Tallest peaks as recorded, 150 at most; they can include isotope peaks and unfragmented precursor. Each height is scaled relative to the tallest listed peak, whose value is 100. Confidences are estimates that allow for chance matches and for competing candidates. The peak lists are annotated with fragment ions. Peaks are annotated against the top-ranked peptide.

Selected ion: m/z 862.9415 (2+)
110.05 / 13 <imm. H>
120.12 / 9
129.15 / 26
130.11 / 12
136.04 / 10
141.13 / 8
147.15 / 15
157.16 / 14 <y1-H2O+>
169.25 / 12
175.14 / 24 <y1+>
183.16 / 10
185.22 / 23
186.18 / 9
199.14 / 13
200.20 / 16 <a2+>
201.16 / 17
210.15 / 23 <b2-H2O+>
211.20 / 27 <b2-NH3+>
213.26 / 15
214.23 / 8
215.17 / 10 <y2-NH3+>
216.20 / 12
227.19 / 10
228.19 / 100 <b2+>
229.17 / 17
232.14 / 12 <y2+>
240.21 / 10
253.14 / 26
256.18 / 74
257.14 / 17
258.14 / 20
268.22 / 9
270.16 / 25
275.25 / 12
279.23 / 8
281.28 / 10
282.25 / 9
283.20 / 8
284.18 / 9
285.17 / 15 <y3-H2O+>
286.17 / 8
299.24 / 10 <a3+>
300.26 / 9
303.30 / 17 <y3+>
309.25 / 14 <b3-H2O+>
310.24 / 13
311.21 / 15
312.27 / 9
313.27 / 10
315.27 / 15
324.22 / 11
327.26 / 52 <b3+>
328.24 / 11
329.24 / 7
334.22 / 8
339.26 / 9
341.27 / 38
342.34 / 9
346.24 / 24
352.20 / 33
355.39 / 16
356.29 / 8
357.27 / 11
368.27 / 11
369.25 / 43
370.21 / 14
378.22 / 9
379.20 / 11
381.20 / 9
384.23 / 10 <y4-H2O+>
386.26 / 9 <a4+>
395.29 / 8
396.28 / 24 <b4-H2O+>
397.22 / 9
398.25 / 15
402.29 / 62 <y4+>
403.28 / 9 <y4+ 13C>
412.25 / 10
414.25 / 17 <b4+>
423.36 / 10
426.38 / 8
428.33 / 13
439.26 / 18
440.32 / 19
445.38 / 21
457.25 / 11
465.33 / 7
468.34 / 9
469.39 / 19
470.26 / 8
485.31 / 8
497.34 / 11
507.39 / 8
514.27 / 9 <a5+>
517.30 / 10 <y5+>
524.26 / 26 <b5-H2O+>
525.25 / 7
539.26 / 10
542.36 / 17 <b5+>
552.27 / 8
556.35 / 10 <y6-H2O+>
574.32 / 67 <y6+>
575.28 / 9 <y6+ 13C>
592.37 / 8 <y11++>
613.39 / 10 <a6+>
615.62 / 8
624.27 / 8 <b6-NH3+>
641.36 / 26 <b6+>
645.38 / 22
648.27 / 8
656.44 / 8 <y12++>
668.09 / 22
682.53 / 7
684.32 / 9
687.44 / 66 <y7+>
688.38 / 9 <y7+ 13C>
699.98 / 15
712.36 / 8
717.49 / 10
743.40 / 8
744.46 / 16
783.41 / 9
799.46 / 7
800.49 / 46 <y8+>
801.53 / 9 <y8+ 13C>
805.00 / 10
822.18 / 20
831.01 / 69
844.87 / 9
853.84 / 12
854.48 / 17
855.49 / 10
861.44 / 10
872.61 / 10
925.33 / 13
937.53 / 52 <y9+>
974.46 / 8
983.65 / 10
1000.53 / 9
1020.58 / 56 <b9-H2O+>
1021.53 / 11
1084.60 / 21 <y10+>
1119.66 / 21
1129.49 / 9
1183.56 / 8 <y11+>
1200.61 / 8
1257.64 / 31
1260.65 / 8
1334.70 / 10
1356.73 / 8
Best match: [+42.0106]-ANVSQVM[+15.9949]HIIGDVAGR [0.80]

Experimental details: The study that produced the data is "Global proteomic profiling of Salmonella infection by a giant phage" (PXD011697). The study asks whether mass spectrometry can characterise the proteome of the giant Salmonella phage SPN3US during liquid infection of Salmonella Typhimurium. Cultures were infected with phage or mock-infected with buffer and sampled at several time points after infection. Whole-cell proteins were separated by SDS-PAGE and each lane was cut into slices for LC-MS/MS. The sample: organism: Salmonella enterica serovar Typhimurium; material: cells; medium: M9CA medium with glucose. The proteins underwent trypsin digestion. Instrument for these spectra: Orbitrap Fusion Lumos. Fragment m/z values are accurate only to about 0.5.